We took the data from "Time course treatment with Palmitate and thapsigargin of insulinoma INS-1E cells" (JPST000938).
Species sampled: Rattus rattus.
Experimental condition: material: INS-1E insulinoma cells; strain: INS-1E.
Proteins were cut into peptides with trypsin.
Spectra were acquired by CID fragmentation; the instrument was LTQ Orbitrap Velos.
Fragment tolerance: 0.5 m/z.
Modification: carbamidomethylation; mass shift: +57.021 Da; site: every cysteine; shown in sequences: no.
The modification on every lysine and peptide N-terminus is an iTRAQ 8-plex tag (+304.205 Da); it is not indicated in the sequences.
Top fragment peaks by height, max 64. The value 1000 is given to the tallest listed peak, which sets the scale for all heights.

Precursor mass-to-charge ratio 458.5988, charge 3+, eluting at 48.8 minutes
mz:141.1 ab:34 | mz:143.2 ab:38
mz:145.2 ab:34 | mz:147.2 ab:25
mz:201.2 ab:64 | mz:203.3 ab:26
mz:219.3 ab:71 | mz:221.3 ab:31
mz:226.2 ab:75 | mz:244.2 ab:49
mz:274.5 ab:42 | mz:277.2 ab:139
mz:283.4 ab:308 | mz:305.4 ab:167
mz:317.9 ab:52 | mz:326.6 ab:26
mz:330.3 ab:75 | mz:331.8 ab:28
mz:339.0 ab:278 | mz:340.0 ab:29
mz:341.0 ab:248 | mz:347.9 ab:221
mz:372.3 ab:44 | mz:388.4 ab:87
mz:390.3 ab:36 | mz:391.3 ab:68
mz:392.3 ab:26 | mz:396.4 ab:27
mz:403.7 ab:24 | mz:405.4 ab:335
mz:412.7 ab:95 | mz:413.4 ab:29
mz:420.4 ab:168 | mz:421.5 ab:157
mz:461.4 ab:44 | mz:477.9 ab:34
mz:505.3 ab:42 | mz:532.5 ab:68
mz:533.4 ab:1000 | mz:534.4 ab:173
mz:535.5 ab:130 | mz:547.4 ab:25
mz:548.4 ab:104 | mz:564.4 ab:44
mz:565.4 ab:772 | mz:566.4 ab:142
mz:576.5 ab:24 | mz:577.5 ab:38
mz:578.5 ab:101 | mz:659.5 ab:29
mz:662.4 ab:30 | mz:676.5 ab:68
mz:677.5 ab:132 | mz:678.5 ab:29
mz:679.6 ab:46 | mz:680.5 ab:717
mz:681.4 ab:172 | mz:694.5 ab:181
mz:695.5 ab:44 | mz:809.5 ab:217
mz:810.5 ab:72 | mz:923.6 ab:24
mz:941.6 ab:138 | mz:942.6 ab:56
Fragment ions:
694.5: y4
347.9: y4++
809.5: y5
405.4: y5++
565.4: b2
283.4: b2++
680.5: b3
341.0: b3++
412.7: b5++
923.6: b6
533.4: y2-NH3
677.5: y4-NH3
339.0: y4-H2O++
547.4: b2-H2O
662.4: b3-H2O
534.4: y2-NH3 isotope
566.4: b2 isotope
678.5: y4-NH3 isotope
681.4: b3 isotope
695.5: y4 isotope
810.5: y5 isotope
Likeliest peptide: M[Oxidation]LDGSVK - 0.70
Neutral mass: 1372.775 Da